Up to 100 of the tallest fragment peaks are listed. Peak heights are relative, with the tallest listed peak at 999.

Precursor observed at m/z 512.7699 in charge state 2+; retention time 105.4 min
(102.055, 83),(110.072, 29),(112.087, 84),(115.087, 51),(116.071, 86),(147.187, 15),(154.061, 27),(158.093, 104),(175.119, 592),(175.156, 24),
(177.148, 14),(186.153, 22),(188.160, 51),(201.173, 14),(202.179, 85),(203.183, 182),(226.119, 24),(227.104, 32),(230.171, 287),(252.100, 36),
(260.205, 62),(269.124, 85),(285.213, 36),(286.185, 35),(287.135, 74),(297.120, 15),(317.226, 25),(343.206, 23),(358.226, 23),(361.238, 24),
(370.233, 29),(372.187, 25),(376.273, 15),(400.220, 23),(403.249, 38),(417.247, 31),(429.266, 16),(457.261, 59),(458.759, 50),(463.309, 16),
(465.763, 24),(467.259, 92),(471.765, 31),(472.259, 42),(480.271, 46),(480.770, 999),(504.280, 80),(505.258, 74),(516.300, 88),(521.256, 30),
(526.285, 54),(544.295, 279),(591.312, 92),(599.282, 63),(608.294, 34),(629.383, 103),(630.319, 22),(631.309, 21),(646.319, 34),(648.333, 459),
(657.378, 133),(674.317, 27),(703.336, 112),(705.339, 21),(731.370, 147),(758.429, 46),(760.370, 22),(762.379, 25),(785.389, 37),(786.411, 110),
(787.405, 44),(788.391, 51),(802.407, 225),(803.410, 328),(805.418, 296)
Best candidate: [TMT6plex]-M[Oxidation]GSSIER - 0.98
PTMs: a TMT 6/10/11-plex tag on the N-terminus and oxidation on M1 | Elemental formula: C38[13C]4H74N11[15N]O15S | Monoisotopic mass: 1023.5222 Da | Precursor error: +3.0 ppm | Bonds covered: 5 of 6 | Order not fixed by the main ion series: I5-E6
Fragment annotation: prec-CH4SO^2 at 480.770; y1 at 175.119; y6 at 648.333; tag ion at 230.171; b4-CH4SO at 544.295; b5-CH4SO at 657.378; y1-NH3 at 158.093; y5 at 591.312; imm(R-NH3) at 112.087; imm(E) at 102.055; y4 at 504.280; y2-NH3 at 287.135; b3-CH4SO at 457.261; b4 at 608.294; y3 at 417.247; b3 at 521.256; y3-NH3 at 400.220; y6-H2O at 630.319; y6-NH3 at 631.309

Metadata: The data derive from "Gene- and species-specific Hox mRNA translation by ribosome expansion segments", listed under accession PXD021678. Species: Mus musculus. Sample details: strain: C3H/10T1/2; material: cell lysate; extract: 4xS1m aptamer RNA pulldown, RNase A eluate. Protein digestion was performed with trypsin. Instrument used: LTQ Orbitrap Elite. Fragmentation used: HCD.